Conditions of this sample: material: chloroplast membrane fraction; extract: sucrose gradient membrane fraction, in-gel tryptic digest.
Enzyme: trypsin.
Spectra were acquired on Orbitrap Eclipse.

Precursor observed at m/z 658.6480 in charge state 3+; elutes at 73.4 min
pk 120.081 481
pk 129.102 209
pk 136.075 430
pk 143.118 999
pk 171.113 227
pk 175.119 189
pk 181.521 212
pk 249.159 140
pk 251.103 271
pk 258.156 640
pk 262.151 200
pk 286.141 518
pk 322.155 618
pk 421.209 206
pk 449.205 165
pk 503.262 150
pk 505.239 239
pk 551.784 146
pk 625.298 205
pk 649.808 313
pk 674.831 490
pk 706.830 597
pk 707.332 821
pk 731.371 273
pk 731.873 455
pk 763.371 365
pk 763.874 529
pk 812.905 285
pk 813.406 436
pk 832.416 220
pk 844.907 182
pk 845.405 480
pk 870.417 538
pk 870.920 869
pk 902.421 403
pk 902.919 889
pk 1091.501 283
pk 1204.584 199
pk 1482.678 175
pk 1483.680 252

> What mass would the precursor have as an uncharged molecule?
1972.922 Da, found by subtracting 1.00728 from the m/z and multiplying the difference by 3.

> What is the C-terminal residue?
R, that is, arginine.

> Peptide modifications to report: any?
Yes, specifically oxidation on M15.

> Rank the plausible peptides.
{"GLDYIYEDRGEILDM(ox)R": 0.99}

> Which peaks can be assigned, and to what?
imm Y: 136.075
a2: 143.118
b2: 171.113
y1: 175.119
y2-CH4SO: 258.156
b3: 286.141
y2: 322.155
a4: 421.209
b4: 449.205
y8++: 503.262
y10++: 625.298
y11-CH4SO++: 674.831
y11++: 706.830
y11++ isotope: 707.332
y12-CH4SO++: 731.371
y12-CH4SO++ isotope: 731.873
y12++: 763.371
y12++ isotope: 763.874
y13-CH4SO++: 812.905
y13-CH4SO++ isotope: 813.406
y13++: 844.907
y14-CH4SO++: 870.417
y14-CH4SO++ isotope: 870.920
y14++: 902.421

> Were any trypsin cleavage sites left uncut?
1 (after R9).

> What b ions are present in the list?
b2, b3 and b4.

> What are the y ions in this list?
y1, y2, y8, y10, y11, y12, y13 and y14.

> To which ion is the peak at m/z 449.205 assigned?
The peak at m/z 449.205 belongs to b4, i.e. the first 4 residues (GLDY), charge 1+.